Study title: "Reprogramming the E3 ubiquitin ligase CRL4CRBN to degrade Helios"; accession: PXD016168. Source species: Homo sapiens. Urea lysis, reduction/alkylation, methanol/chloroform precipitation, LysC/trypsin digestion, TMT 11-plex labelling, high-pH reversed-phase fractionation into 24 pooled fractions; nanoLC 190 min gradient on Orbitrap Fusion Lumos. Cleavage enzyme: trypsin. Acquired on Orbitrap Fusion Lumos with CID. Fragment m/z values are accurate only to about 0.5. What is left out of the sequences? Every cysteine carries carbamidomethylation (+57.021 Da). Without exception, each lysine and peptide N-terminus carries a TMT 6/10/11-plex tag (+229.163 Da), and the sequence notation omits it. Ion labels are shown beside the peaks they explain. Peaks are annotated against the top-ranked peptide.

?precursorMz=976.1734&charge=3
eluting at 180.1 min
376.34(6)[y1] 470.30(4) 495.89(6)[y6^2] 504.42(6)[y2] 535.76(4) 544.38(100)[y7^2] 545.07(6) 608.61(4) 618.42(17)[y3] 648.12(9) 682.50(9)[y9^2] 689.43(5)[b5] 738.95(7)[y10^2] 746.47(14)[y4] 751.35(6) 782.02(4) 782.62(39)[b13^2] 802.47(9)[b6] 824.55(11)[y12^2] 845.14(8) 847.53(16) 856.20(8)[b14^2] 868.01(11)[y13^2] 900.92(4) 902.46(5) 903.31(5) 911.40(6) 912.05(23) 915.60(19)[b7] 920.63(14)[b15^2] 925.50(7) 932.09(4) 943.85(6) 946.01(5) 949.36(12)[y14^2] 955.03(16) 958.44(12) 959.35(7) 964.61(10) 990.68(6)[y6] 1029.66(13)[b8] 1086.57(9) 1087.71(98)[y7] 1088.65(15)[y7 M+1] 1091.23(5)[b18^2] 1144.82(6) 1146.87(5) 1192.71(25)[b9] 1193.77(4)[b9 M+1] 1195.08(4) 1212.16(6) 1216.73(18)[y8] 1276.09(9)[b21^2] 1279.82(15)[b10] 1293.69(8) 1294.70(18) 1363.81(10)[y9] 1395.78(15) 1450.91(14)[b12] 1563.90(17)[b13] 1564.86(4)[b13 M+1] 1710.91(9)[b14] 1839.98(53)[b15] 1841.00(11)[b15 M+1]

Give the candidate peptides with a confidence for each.
* LGSSDILNYSGNLM[Oxidation]EPPFQNQK (0.99)

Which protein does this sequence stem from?
Thioredoxin domain-containing protein 9 (TXNDC9, O14530), residues 179 to 200.